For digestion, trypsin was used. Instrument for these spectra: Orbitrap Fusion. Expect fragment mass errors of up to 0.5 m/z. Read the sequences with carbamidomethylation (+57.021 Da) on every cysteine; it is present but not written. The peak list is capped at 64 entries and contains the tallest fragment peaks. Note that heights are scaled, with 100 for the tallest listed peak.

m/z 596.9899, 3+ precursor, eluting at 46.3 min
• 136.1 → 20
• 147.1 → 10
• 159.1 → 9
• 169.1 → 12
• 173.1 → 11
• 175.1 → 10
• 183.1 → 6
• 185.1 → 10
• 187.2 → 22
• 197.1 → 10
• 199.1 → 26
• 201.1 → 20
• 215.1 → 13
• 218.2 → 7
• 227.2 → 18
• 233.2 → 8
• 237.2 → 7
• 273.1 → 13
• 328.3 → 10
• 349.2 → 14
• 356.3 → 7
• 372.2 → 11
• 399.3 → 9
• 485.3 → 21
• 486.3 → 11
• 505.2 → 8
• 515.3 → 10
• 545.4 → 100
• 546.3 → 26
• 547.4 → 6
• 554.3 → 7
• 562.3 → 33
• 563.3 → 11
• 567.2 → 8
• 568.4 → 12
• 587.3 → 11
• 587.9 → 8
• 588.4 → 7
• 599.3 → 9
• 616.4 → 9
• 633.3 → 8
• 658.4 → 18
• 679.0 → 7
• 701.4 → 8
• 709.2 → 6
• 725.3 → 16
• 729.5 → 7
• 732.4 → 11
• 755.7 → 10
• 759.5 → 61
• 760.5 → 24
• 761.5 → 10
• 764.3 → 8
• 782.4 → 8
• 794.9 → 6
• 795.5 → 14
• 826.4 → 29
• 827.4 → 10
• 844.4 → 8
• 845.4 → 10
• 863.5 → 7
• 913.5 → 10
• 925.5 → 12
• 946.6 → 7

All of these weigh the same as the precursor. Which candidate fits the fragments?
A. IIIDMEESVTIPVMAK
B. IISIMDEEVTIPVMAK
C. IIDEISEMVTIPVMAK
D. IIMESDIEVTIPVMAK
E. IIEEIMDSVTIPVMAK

E fits best.

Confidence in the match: secure
Assignments:
545.4,y5
759.5,y7
826.4,b7-H2O
546.3,y5 isotope
199.1,a2
760.5,y7 isotope
485.3,b4
201.1,y2-NH3
658.4,y6
227.2,b2
349.2,y3
273.1,y5^2+
328.3,a3
913.5,b8-H2O
827.4,b7-H2O isotope
175.1,y3^2+
147.1,y1
701.4,a6
844.4,b7
218.2,y2
729.5,b6
356.3,b3